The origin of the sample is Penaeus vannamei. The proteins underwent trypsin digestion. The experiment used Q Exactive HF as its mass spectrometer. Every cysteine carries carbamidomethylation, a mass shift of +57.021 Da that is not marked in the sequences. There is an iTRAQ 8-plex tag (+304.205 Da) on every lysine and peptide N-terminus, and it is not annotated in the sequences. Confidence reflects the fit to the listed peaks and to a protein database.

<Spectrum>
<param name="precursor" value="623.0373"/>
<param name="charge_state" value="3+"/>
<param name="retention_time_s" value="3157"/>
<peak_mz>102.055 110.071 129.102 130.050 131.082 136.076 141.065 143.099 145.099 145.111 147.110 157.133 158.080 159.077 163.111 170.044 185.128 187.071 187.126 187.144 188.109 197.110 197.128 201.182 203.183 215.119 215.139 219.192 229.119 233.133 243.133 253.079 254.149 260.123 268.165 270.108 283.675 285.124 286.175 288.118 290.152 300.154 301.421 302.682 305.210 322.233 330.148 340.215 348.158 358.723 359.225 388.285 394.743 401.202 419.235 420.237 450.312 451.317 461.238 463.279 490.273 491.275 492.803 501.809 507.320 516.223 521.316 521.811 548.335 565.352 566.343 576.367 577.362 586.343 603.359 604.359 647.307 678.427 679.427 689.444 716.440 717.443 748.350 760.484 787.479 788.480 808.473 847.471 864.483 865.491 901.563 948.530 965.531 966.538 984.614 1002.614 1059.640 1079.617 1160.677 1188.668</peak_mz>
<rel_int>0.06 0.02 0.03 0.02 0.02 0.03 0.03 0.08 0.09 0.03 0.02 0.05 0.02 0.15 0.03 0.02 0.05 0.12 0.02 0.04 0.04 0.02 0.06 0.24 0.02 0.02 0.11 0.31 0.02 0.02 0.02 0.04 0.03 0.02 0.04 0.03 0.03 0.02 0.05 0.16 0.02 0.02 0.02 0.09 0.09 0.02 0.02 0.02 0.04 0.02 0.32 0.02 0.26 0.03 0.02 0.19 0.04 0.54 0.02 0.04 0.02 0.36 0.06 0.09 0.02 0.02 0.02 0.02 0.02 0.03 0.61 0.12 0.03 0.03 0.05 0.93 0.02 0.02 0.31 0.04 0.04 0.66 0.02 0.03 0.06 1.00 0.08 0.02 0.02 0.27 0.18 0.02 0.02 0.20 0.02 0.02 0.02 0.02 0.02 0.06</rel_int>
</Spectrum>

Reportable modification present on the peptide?
Yes. Modification list: deamidation on N1.

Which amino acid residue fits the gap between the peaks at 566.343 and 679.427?
That is a gap of 113.084, so it matches leucine or isoleucine (L/I) (residue mass 113.084).

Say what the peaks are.
y_1+ +K: 451.317
y_2+ +D: 566.343
y_2++: 283.675
y_3+ +L: 679.427
y_3++: 340.215
y_4+ +E: 808.473
y_5+ +G: 865.491
y_6+ +T: 966.538
y_7+ +I: 1079.617
b_1+ +N[Deamidated]: 420.237
b_2+ +A: 491.275
b_3+ +I: 604.359
b_4+ +L: 717.443
b_5+ +A: 788.480
b_6+ +I: 901.563
b_7+ +T: 1002.614
b_8+ +G: 1059.640
b_9+ +E: 1188.668
y_2-H2O+: 548.335
y_6-H2O+: 948.530
b_3-H2O+: 586.343
a_2+: 463.279
a_3+: 576.367
a_4+: 689.444
a_5+: 760.484
a_9+: 1160.677
internal-TG-CO: 131.082
internal-TG-H2O: 141.065
internal-AI-CO: 157.133
internal-TG: 159.077
internal-AI: 185.128
internal-GE: 187.071
internal-IT-CO: 187.144
internal-IT-H2O: 197.128
internal-IT: 215.139
internal-LD: 229.119
internal-EL: 243.133
internal-AIT-H2O: 268.165
internal-TGE-H2O: 270.108
internal-AIT: 286.175
internal-TGE: 288.118
internal-GEL: 300.154
internal-ITGE: 401.202
immonium E: 102.055
cleaved tag: 305.210

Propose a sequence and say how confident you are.
N[Deamidated]AILAITGELDK
P(correct): 0.99

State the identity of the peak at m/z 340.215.
Peak at m/z 340.215, assigned y_3++: the last 3 residues (LDK), charge 2+.

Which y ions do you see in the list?
y1, y2, y3, y4, y5, y6 and y7.

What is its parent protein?
Vigilin (C7M84_016642, A0A3R7PAP7), residues 1117 to 1128 (not unique: other genes encoding it, 1).